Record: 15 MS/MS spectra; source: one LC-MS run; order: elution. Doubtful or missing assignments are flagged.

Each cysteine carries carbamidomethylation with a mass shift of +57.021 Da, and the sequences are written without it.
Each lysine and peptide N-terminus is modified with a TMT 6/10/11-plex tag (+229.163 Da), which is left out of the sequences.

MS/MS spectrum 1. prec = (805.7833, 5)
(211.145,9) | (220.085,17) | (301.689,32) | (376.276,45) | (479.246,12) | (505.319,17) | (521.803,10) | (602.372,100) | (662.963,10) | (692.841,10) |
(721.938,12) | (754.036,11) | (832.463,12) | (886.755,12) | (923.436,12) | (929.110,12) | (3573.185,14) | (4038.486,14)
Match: GEVDVTESGRECQRWDLQHPHS[Phospho]HPFQPEK picked at isotope +1
Reliability: less likely
Also possible: GEVDVT[Phospho]ESGRECQRWDLQHPHSHPFQPEK picked at isotope +1 [less likely]; GEVDVTES[Phospho]GRECQRWDLQHPHSHPFQPEK picked at isotope +1 [less likely]; GEVDVT[Phospho]ESGRECQRWDLQHPHSHPFQ[Deamidated]PEK [less likely]
Peak labels for the leading candidate:
| m/z | ion |
|---|---|
| 602.372 | y3 |
| 376.276 | y1 |
| 301.689 | y3++ |
| 505.319 | y2 |

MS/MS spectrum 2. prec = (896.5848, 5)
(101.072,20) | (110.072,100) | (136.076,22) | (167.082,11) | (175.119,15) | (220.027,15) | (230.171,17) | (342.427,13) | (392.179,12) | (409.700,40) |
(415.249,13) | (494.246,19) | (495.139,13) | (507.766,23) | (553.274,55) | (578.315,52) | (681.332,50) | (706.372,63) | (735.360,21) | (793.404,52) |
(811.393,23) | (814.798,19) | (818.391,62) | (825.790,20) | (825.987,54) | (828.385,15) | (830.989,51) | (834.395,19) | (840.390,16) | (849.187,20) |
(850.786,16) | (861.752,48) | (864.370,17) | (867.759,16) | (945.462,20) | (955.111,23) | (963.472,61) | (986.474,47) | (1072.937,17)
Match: QGYQSTS[Phospho]PALS[Phospho]PT[Phospho]HQNSHYRPSPPHTS[Phospho]PAHQGASYR
Reliability: about even
Also possible: QGYQSTS[Phospho]PALS[Phospho]PT[Phospho]HQNSHYRPS[Phospho]PPHTSPAHQGASYR [less likely]; QGYQST[Phospho]SPALS[Phospho]PT[Phospho]HQNSHYRPSPPHTS[Phospho]PAHQGASYR [less likely]; QGYQSTS[Phospho]PALS[Phospho]PT[Phospho]HQNS[Phospho]HYRPSPPHTSPAHQGASYR [less likely]
Peak labels for the leading candidate:
| m/z | ion |
|---|---|
| 110.072 | immonium H |
| 706.372 | b4 |
| 818.391 | y7 |
| 963.472 | b7-H3PO4 |
| 553.274 | y5 |
| 578.315 | b3 |
| 793.404 | b5 |
| 681.332 | y6 |
| 986.474 | y9 |
| 409.700 | y7++ |
| 136.076 | immonium Y |
| 101.072 | immonium Q |
| 230.171 | intact tag |
| 175.119 | y1 |
| 415.249 | b2 |

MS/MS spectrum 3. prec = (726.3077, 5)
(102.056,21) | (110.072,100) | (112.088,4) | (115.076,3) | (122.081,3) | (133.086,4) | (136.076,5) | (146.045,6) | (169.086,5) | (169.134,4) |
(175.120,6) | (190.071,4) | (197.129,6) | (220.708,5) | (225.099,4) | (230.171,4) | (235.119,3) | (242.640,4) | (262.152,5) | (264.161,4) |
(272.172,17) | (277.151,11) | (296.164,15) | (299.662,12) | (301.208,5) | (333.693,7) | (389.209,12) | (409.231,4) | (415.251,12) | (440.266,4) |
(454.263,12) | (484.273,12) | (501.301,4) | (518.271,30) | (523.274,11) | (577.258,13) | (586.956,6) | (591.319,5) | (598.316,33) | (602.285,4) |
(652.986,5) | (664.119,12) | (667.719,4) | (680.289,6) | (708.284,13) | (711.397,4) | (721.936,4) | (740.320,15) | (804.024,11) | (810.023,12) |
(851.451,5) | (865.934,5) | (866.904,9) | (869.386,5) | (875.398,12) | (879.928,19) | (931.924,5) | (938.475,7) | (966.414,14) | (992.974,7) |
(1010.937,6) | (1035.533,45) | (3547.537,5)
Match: ANS[Phospho]NLT[Phospho]LTDT[Phospho]EHENTETDHPSSLQNHPR
Reliability: less likely
Also possible: ANS[Phospho]NLT[Phospho]LT[Phospho]DTEHENTETDHPSSLQNHPR [less likely]; ANS[Phospho]NLTLT[Phospho]DT[Phospho]EHENTETDHPSSLQNHPR [less likely]
Peak labels for the leading candidate:
| m/z | ion |
|---|---|
| 110.072 | immonium H |
| 1035.533 | y9 |
| 598.316 | b4-H3PO4 |
| 518.271 | y9++ |
| 102.056 | immonium E |
| 272.172 | y2 |
| 484.273 | b3-H3PO4 |
| 415.251 | b2 |
| 523.274 | y4 |
| 866.904 | y15++ |
| 938.475 | y8 |
| 175.120 | y1 |
| 851.451 | y7 |
| 301.208 | b1 |
| 711.397 | b5-H3PO4 |
| 409.231 | y3 |
| 230.171 | intact tag |
| 112.088 | immonium R-NH3 |
| 235.119 | HP internal |

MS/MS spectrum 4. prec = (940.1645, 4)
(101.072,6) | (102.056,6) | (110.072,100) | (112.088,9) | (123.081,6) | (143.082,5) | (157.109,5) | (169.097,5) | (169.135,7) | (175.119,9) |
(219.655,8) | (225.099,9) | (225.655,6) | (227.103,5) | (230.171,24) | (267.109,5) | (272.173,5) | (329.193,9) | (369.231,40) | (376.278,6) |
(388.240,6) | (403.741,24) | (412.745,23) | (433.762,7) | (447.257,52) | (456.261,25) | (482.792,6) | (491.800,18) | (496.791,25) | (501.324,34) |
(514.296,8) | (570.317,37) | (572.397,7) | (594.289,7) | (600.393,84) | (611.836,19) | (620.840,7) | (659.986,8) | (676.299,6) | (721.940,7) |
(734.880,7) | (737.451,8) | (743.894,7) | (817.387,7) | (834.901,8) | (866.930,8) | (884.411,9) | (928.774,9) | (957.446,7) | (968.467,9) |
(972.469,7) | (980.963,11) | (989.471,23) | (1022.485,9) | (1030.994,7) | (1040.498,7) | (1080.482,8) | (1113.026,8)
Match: SALVHSSVETYT[Phospho]PPDT[Phospho]S[Phospho]SASEDEGSLRRPGR
Reliability: less likely
Also possible: SALVHSSVETYT[Phospho]PPDT[Phospho]SS[Phospho]ASEDEGSLRRPGR [less likely]; SALVHSSVETYT[Phospho]PPDT[Phospho]SSAS[Phospho]EDEGSLRRPGR [less likely]; SALVHSS[Phospho]VETY[Phospho]T[Phospho]PPDTSSASEDEGSLRRPGR [less likely]
Peak labels for the leading candidate:
| m/z | ion |
|---|---|
| 110.072 | immonium H |
| 600.393 | b4 |
| 447.257 | b7-H2O++ |
| 369.231 | b5++ |
| 570.317 | b9++ |
| 501.324 | b3 |
| 456.261 | b7++ |
| 496.791 | b8-H2O++ |
| 230.171 | intact tag |
| 403.741 | b6-H2O++ |
| 412.745 | b6++ |
| 611.836 | b10-H2O++ |
| 112.088 | immonium R-NH3 |
| 175.119 | y1 |
| 329.193 | y3 |
| 225.099 | HS internal |
| 514.296 | y9++ |
| 737.451 | b5 |
| 620.840 | b10++ |
| 743.894 | b12-H3PO4++ |
| 572.397 | a4 |
| 388.240 | b2 |
| 102.056 | immonium E |
| 157.109 | y1-H2O |

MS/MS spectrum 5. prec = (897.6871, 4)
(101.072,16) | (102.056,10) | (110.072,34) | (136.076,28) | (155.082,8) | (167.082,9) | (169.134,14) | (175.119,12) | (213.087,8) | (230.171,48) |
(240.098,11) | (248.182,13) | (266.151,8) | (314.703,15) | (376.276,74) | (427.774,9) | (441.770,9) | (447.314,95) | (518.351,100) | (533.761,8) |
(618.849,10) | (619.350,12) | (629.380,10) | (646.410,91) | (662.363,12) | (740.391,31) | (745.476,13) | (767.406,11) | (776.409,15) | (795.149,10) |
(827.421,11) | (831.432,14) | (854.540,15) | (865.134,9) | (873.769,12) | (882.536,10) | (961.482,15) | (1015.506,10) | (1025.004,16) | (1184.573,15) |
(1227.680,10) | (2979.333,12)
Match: ARPSQLPEQSSS[Phospho]AQQNGSVSDIS[Phospho]PVQAAK picked at isotope +2
Reliability: less likely
Also possible: ARPSQLPEQSS[Phospho]SAQQNGSVSDIS[Phospho]PVQAAK picked at isotope +2 [less likely]; ARPSQLPEQSSS[Phospho]AQQNGS[Phospho]VSDISPVQAAK picked at isotope +2 [less likely]; ARPSQLPEQSSS[Phospho]AQQNGSVS[Phospho]DISPVQAAK picked at isotope +2 [less likely]
Peak labels for the leading candidate:
| m/z | ion |
|---|---|
| 518.351 | y3 |
| 447.314 | y2 |
| 646.410 | y4 |
| 376.276 | y1 |
| 230.171 | intact tag |
| 740.391 | b12-H3PO4++ |
| 101.072 | immonium Q |
| 854.540 | a6 |
| 745.476 | y5 |
| 662.363 | b10++ |
| 619.350 | b9++ M+1 |
| 102.056 | immonium E |
| 629.380 | y4-NH3 |
| 618.849 | b9++ |
| 882.536 | b6 |
| 441.770 | b6++ |

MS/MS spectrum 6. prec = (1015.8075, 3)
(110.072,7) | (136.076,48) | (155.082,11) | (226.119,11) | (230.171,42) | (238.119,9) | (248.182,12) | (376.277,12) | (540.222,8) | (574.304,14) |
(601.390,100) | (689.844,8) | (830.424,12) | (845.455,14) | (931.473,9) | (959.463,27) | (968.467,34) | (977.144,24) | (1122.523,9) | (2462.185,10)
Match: TQDQQEYY[Phospho]VTT[Phospho]PGAEVEDPQK picked at isotope +1
Reliability: about even
Also possible: TQDQQEYYVT[Phospho]T[Phospho]PGAEVEDPQK picked at isotope +1 [about even]; TQDQQEYY[Phospho]VT[Phospho]TPGAEVEDPQK picked at isotope +1 [less likely]
From protein: Ankyrin-2 (Ank2, Q8C8R3)
Peak labels for the leading candidate:
| m/z | ion |
|---|---|
| 601.390 | y3 |
| 136.076 | immonium Y |
| 230.171 | intact tag |
| 959.463 | b6 |
| 574.304 | b3 |
| 845.455 | y5 |
| 830.424 | b5 |
| 376.277 | y1 |
| 226.119 | PQ internal |
| 155.082 | PG internal |
| 931.473 | a6 |
| 1122.523 | b7 |

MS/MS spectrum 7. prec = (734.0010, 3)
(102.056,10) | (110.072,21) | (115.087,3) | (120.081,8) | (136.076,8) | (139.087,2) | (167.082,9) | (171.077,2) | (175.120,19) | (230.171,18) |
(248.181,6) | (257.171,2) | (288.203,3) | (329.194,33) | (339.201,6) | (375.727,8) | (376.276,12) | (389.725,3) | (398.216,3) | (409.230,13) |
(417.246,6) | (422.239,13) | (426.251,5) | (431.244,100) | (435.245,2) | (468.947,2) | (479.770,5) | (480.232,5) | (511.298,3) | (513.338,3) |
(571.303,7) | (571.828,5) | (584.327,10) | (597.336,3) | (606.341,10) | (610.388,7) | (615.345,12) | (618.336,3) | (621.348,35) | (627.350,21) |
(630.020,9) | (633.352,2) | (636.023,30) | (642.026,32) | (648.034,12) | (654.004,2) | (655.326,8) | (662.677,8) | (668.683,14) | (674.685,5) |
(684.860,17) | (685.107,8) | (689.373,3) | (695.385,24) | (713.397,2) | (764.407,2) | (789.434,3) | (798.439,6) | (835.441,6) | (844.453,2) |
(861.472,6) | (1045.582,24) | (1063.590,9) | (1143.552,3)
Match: SGFRTT[Phospho]PLAS[Phospho]PSLS[Phospho]PGR
Reliability: highly likely
PTMs: phosphorylation on T6, phosphorylation on S10 and phosphorylation on S14
From protein: Protein ELYS (Ahctf1, Q8CJF7)
Peak labels:
| m/z | ion |
|---|---|
| 431.244 | b6-H3PO4++ |
| 329.194 | y3 |
| 695.385 | y7-H3PO4 |
| 175.120 | y1 |
| 230.171 | intact tag |
| 120.081 | immonium F |
| 655.326 | b10-H3PO4++ |
| 339.201 | b4++ |
| 861.472 | b6-H3PO4 |
| 479.770 | b7-H3PO4++ |
| 480.232 | b6++ |
| 571.828 | b9-H3PO4++ |
| 398.216 | y4-H3PO4 |
| 389.725 | b5++ |
| 511.298 | y5-H3PO4 |
| 1143.552 | y11-H3PO4 |

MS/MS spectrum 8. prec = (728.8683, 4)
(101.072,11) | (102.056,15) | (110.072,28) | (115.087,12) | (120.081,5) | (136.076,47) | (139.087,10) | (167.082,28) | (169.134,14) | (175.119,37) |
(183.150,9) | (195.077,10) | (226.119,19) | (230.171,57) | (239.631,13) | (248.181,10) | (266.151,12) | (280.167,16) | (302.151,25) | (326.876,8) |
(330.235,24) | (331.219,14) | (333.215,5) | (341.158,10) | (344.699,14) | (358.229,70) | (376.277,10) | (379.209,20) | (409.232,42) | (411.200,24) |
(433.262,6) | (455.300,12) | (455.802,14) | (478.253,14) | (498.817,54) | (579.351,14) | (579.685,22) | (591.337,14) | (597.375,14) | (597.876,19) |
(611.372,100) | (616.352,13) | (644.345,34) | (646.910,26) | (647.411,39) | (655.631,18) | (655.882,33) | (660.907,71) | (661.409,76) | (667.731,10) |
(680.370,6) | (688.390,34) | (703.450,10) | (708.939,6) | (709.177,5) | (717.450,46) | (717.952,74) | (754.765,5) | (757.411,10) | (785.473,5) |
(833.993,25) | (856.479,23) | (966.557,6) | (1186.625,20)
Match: QPPKSPQVLY[Phospho]SPVS[Phospho]PLS[Phospho]PHR
Reliability: more likely than not
Also possible: QPPKSPQVLYS[Phospho]PVS[Phospho]PLS[Phospho]PHR [less likely]; QPPKSPQVLY[Phospho]S[Phospho]PVSPLS[Phospho]PHR [less likely]
From protein: Protein bassoon (Bsn, O88737)
Peak labels for the leading candidate:
| m/z | ion |
|---|---|
| 611.372 | b7++ |
| 661.409 | b8++ M+1 |
| 717.952 | b9++ M+1 |
| 660.907 | b8++ |
| 358.229 | b1 |
| 230.171 | intact tag |
| 498.817 | b5++ |
| 136.076 | immonium Y |
| 717.450 | b9++ |
| 409.232 | y3 |
| 175.119 | y1 |
| 688.390 | y6-H3PO4 |
| 110.072 | immonium H |
| 330.235 | a1 |
| 226.119 | PQ internal |
| 591.337 | y5-H3PO4 |
| 478.253 | y4-H3PO4 |
| 344.699 | y6-H3PO4++ |
| 455.802 | b4++ M+1 |
| 239.631 | y4-H3PO4++ |
| 455.300 | b4++ |
| 101.072 | immonium Q |
| 708.939 | b9-NH3++ |

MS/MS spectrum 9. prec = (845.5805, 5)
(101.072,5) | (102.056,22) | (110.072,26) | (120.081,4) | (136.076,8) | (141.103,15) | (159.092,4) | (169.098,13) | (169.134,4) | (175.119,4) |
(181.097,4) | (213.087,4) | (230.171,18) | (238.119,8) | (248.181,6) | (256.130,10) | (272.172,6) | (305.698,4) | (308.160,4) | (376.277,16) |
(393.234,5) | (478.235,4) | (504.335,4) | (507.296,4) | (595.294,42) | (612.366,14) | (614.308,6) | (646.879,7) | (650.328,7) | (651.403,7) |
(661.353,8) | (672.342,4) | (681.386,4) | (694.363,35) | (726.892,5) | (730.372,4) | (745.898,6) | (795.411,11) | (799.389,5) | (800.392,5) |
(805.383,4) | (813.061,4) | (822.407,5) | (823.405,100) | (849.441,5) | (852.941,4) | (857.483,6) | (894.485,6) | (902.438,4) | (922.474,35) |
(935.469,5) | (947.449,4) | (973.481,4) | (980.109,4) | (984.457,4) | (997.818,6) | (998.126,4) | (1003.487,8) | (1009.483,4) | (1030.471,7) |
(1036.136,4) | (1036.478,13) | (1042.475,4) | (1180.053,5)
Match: YSDVEVPAS[Phospho]VTGHSFASDGDSGTCS[Phospho]PLRHS[Phospho]FQK
Reliability: less likely
Also possible: YSDVEVPASVTGHS[Phospho]FASDGDSGTCS[Phospho]PLRHS[Phospho]FQK [less likely]; YSDVEVPASVTGHSFAS[Phospho]DGDSGTCS[Phospho]PLRHS[Phospho]FQK [less likely]; YSDVEVPASVT[Phospho]GHSFASDGDSGTCS[Phospho]PLRHS[Phospho]FQK [less likely]
Peak labels for the leading candidate:
| m/z | ion |
|---|---|
| 823.405 | b5 |
| 595.294 | b3 |
| 694.363 | b4 |
| 922.474 | b6 |
| 110.072 | immonium H |
| 102.056 | immonium E |
| 230.171 | intact tag |
| 376.277 | y1 |
| 141.103 | PA-CO internal |
| 612.366 | y8-H3PO4++ |
| 169.098 | PA internal |
| 795.411 | a5 |
| 136.076 | immonium Y |
| 661.353 | y8++ |
| 651.403 | y3 |
| 857.483 | y5-H3PO4 |
| 894.485 | a6 |
| 393.234 | b1 |
| 800.392 | y4-H2O |
| 101.072 | immonium Q |
| 120.081 | immonium F |
| 507.296 | y6-H3PO4++ |
| 973.481 | b17-H3PO4++ |
| 504.335 | y2 |
| 984.457 | y15-H3PO4++ |
| 478.235 | y5++ |

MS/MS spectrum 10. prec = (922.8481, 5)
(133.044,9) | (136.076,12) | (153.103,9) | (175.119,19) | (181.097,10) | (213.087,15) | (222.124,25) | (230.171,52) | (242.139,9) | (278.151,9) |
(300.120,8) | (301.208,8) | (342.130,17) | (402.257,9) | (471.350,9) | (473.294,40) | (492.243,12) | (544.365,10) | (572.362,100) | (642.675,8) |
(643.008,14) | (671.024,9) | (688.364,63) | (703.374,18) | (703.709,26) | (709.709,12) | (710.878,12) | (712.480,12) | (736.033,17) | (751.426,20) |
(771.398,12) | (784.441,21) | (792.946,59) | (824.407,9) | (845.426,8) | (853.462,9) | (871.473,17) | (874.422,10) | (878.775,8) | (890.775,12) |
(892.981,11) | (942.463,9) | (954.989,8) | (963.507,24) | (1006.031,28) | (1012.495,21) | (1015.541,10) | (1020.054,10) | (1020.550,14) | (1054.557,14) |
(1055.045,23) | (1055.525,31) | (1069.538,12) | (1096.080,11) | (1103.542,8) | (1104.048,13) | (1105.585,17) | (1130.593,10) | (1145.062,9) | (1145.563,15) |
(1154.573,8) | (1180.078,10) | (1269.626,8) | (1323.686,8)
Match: ATAVPDSLCKT[Phospho]PEDIST[Phospho]PPEGTKPCLQT[Phospho]PVTSER
Reliability: highly likely
PTMs: phosphorylation on T11, phosphorylation on T17 and phosphorylation on T28
From protein: Ankyrin-2 (Ank2, Q8C8R3)
Peak labels:
| m/z | ion |
|---|---|
| 572.362 | b4 |
| 688.364 | y6 |
| 792.946 | b11-H3PO4++ |
| 230.171 | intact tag |
| 473.294 | b3 |
| 1006.031 | y16-H3PO4++ |
| 963.507 | b14-H3PO4++ |
| 1012.495 | b14++ |
| 784.441 | b6 |
| 751.426 | b10++ |
| 175.119 | y1 |
| 342.130 | PED internal |
| 736.033 | y17+++ |
| 871.473 | b7 |
| 1145.563 | y18-H3PO4++ M+1 |
| 213.087 | PD internal |
| 1020.550 | b15-H3PO4++ M+1 |
| 1054.557 | y17-H3PO4++ |
| 1104.048 | b16-NH3++ |
| 492.243 | y4 |
| 771.398 | y7-H3PO4 |
| 892.981 | y14-H3PO4++ |
| 544.365 | a4 |
| 1020.054 | b15-H3PO4++ |
| 853.462 | b7-H2O |
| 1145.062 | y18-H3PO4++ |
| 402.257 | b2 |
| 133.044 | immonium C(cam) |
| 954.989 | b13++ |
| 300.120 | PDS internal |
| 301.208 | b1 |
| 1269.626 | y11-H3PO4 |
| 1103.542 | y17++ |

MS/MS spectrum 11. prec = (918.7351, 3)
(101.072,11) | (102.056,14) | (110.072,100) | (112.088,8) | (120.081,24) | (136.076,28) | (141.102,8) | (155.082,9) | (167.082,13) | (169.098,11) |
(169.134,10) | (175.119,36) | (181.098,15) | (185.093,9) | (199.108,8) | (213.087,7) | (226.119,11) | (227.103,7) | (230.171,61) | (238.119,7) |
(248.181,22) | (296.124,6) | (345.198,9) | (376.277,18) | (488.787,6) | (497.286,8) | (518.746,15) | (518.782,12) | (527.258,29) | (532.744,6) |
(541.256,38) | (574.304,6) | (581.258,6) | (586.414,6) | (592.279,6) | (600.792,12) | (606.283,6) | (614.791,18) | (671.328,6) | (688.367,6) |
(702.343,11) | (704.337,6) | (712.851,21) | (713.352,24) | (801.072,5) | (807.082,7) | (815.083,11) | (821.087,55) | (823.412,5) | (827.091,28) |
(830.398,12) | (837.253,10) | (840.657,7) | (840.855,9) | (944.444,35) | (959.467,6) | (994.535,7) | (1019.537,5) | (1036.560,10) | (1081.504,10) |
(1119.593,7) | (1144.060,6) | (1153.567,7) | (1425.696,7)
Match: DGWNQNHFIT[Phospho]PVS[Phospho]T[Phospho]LERDR
Reliability: highly likely
PTMs: phosphorylation on T10, phosphorylation on S13 and phosphorylation on T14
From protein: Plakophilin-4 (Pkp4, Q68FH0)
Peak labels:
| m/z | ion |
|---|---|
| 110.072 | immonium H |
| 230.171 | intact tag |
| 541.256 | b7++ |
| 175.119 | y1 |
| 944.444 | b6 |
| 713.352 | b10-H3PO4++ M+1 |
| 120.081 | immonium F |
| 712.851 | b10-H3PO4++ |
| 614.791 | b8++ |
| 102.056 | immonium E |
| 830.398 | b5 |
| 702.343 | b4 |
| 101.072 | immonium Q |
| 1081.504 | b7 |
| 345.198 | b1 |
| 112.088 | immonium R-NH3 |
| 671.328 | b9++ |
| 532.744 | b7-NH3++ |
| 606.283 | b8-NH3++ |

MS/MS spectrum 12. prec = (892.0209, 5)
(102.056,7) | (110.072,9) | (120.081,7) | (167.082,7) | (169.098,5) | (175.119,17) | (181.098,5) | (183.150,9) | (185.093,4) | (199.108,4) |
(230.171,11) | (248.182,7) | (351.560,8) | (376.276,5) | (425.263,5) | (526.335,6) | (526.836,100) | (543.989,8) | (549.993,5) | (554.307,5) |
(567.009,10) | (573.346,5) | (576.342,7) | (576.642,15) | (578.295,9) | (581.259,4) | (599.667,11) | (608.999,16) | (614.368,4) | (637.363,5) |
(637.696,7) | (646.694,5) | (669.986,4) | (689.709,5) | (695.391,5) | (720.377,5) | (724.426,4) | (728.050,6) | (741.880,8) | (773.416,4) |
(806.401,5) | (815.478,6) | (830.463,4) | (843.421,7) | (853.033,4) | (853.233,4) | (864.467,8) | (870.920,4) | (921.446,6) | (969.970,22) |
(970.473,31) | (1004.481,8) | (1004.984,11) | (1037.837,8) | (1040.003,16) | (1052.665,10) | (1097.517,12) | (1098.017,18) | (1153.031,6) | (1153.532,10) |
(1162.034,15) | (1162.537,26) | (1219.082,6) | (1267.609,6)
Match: ERPKT[Phospho]PPSNLS[Phospho]PIEDAS[Phospho]PTEELRQAAEMEELHR
Reliability: more likely than not
Also possible: ERPKT[Phospho]PPS[Phospho]NLSPIEDAS[Phospho]PTEELRQAAEMEELHR [less likely]
From protein: Protein piccolo (Pclo, Q9QYX7)
Peak labels for the leading candidate:
| m/z | ion |
|---|---|
| 526.836 | b5-H3PO4++ |
| 970.473 | y16++ M+1 |
| 1162.537 | y20-H3PO4++ M+1 |
| 969.970 | y16++ |
| 1098.017 | y19-H3PO4++ M+1 |
| 175.119 | y1 |
| 1040.003 | y18-H3PO4++ |
| 1162.034 | y20-H3PO4++ |
| 1097.517 | y19-H3PO4++ |
| 1004.984 | y17-H3PO4++ M+1 |
| 230.171 | intact tag |
| 1052.665 | b5-H3PO4 |
| 110.072 | immonium H |
| 864.467 | b11-H3PO4++ |
| 1004.481 | y17-H3PO4++ |
| 741.880 | y12++ |
| 102.056 | immonium E |
| 167.082 | PS-H2O internal |
| 921.446 | y15++ |
| 806.401 | y13++ |
| 181.098 | PT-H2O internal |
| 554.307 | y4 |
| 425.263 | y3 |
| 199.108 | PT internal |
| 870.920 | y14++ |
| 773.416 | b9++ |
| 724.426 | b9-H3PO4++ |
| 185.093 | PS internal |

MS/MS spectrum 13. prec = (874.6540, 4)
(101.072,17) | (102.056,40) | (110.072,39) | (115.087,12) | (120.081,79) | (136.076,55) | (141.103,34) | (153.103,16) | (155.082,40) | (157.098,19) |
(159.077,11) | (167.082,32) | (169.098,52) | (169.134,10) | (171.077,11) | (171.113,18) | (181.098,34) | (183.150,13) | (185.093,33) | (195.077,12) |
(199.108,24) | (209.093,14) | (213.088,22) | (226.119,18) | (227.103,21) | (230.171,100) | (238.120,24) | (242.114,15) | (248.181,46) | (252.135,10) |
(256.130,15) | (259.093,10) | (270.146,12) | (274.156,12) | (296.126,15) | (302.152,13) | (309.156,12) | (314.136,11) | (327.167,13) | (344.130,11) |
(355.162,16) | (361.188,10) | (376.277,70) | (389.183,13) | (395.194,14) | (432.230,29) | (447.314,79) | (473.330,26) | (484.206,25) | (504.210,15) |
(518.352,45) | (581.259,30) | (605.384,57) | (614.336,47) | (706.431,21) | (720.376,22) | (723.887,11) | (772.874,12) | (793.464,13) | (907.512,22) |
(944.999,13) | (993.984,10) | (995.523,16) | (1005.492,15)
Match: SDIS[Phospho]PLT[Phospho]PRESS[Phospho]PLYSPGFSDSTSAAK
Reliability: about even
Also possible: SDIS[Phospho]PLT[Phospho]PRESSPLYS[Phospho]PGFSDSTSAAK [less likely]; SDIS[Phospho]PLT[Phospho]PRES[Phospho]SPLYSPGFSDSTSAAK [less likely]
Peak labels for the leading candidate:
| m/z | ion |
|---|---|
| 230.171 | intact tag |
| 447.314 | y2 |
| 120.081 | immonium F |
| 376.277 | y1 |
| 605.384 | y4 |
| 136.076 | immonium Y |
| 614.336 | b4-H3PO4 |
| 518.352 | y3 |
| 102.056 | immonium E |
| 432.230 | b2 |
| 706.431 | y5 |
| 995.523 | y8 |
| 242.114 | SPG internal |
| 504.210 | PGFSD internal |
| 1005.492 | b7-H3PO4 |
| 302.152 | PGF internal |
| 793.464 | y6 |
| 389.183 | SPGF internal |

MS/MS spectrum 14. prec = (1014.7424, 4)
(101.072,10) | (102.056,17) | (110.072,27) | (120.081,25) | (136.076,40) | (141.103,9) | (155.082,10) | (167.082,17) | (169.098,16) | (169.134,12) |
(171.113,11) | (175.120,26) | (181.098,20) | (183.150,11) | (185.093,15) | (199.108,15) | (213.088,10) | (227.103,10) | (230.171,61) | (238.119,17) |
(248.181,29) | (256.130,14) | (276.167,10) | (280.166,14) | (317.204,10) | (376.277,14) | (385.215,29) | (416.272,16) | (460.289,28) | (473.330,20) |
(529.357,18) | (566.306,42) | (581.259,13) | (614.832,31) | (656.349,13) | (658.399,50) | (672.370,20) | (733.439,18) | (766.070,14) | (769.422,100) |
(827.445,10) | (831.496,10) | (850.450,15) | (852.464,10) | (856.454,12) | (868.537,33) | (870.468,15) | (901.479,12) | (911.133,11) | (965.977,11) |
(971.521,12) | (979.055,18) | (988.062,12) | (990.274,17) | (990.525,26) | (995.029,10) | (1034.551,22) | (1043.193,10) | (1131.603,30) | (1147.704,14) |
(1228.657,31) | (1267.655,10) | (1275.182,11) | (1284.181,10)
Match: SVIEPLPVT[Phospho]PTRDVATS[Phospho]PIS[Phospho]PTENNTTPPDALTR
Reliability: less likely
Also possible: SVIEPLPVT[Phospho]PTRDVATSPIS[Phospho]PT[Phospho]ENNTTPPDALTR [less likely]; SVIEPLPVT[Phospho]PTRDVAT[Phospho]S[Phospho]PISPTENNTTPPDALTR [less likely]; SVIEPLPVTPTRDVATS[Phospho]PIS[Phospho]PT[Phospho]ENNTTPPDALTR [less likely]
Peak labels for the leading candidate:
| m/z | ion |
|---|---|
| 769.422 | y7 |
| 230.171 | intact tag |
| 658.399 | b4 |
| 868.537 | b6 |
| 385.215 | y7++ |
| 460.289 | y4 |
| 175.120 | y1 |
| 672.370 | y6 |
| 529.357 | b3 |
| 102.056 | immonium E |
| 416.272 | b2 |
| 870.468 | y8 |
| 1147.704 | b9-H3PO4 |
| 971.521 | y9 |
| 852.464 | y8-H2O |
| 317.204 | b1 |
| 276.167 | y2 |

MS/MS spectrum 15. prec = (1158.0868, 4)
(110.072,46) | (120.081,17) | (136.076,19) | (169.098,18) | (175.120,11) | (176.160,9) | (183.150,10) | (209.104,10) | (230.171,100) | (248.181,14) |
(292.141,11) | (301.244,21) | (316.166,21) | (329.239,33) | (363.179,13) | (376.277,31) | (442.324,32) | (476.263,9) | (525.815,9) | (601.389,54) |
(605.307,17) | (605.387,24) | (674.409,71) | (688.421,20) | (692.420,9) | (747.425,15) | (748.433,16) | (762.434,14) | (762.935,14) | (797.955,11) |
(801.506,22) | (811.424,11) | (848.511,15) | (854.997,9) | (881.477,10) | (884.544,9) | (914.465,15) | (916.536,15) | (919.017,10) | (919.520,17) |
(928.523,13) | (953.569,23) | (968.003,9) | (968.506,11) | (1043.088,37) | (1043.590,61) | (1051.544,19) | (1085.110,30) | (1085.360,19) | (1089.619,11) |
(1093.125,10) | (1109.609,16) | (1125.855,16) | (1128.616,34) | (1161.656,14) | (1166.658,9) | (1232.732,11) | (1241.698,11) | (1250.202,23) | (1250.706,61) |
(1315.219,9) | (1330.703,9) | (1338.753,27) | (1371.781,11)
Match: VLYS[Phospho]PIS[Phospho]PLS[Phospho]PGHALEPAFVPYEKPLPDDISPQK
Reliability: more likely than not
Peak labels:
| m/z | ion |
|---|---|
| 230.171 | intact tag |
| 674.409 | b4-H3PO4 |
| 1250.706 | y18++ M+1 |
| 1043.590 | y14++ M+1 |
| 601.389 | y3 |
| 110.072 | immonium H |
| 1043.088 | y14++ |
| 1128.616 | y8 |
| 329.239 | b1 |
| 442.324 | b2 |
| 376.277 | y1 |
| 1338.753 | y10 |
| 605.387 | b3 |
| 1250.202 | y18++ |
| 801.506 | y5 |
| 301.244 | a1 |
| 316.166 | PAF internal |
| 688.421 | y4 |
| 136.076 | immonium Y |
| 1051.544 | b7-H3PO4 |
| 169.098 | PA internal |
| 605.307 | PGHALE internal |
| 120.081 | immonium F |
| 916.536 | y6 |
| 848.511 | y11++ |
| 747.425 | PYEK internal |
| 363.179 | PGHA internal |
| 292.141 | PGH internal |
| 1241.698 | y9 |
| 209.104 | HA internal |
| 884.544 | b6-H3PO4 |
| 476.263 | PGHAL internal |

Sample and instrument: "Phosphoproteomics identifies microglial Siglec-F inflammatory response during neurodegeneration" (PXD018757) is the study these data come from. Sample species: Mus musculus. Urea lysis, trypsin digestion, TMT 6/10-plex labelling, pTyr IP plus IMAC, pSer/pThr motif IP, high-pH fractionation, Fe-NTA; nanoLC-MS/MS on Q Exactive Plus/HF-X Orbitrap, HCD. Sample conditions: method: TMT labelled, phosphopeptide enrichment, LC-MS/MS. The peptides come from proteins digested with trypsin. Ion dissociation was performed by HCD.